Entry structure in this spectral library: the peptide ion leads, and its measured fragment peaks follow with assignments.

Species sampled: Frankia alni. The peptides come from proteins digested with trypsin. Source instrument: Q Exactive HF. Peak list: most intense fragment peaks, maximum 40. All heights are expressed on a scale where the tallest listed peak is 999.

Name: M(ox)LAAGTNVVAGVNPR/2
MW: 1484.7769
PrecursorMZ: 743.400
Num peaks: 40
129.10 999
136.08 89
169.13 140
175.12 96 y1
186.12 425
197.13 122 b2-CH4SO
201.12 38
215.31 42
227.10 149
233.13 544 a2
240.13 100
246.16 333
261.13 759 b2
268.16 105 b3-CH4SO
272.17 131 y2
299.06 154
299.21 102
300.06 53
332.16 578 b3
340.19 121
386.22 173 y3
542.30 222 y5
594.30 92
613.34 411 y6
658.35 127
686.85 101
701.36 429
712.41 480 y7
811.47 133 y8
848.42 282
925.53 298 y9
926.51 39
961.50 111
1026.57 165 y10
1065.57 45 y11-H2O
1083.59 603 y11
1090.54 51
1154.63 789 y12
1187.61 903
1225.66 486 y13
Match confidence: 0.90

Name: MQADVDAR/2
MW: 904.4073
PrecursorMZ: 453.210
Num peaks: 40
70.07 168
72.08 124 imm(V)
84.05 39 imm(Q-NH3)
84.08 172
86.10 365
102.06 85
104.05 999 imm(M)
107.72 31
110.07 37
120.08 129
129.10 172
130.09 80
136.08 92
147.11 131
149.07 398
158.09 31 y1-NH3
173.13 42
175.12 215 y1
183.11 39
187.11 80
201.12 118
243.08 208 b2-NH3
246.16 841 y2
249.16 31
260.11 277 b2
361.18 134 y3
378.69 49 y7-H2O(2+)
379.19 75
434.20 95
460.25 186 y4
514.27 30
515.26 33
516.26 40
563.24 86
575.28 103 y5
646.32 521 y6
659.26 30
757.35 84 y7-NH3
758.38 43
774.38 79 y7
Match confidence: 0.99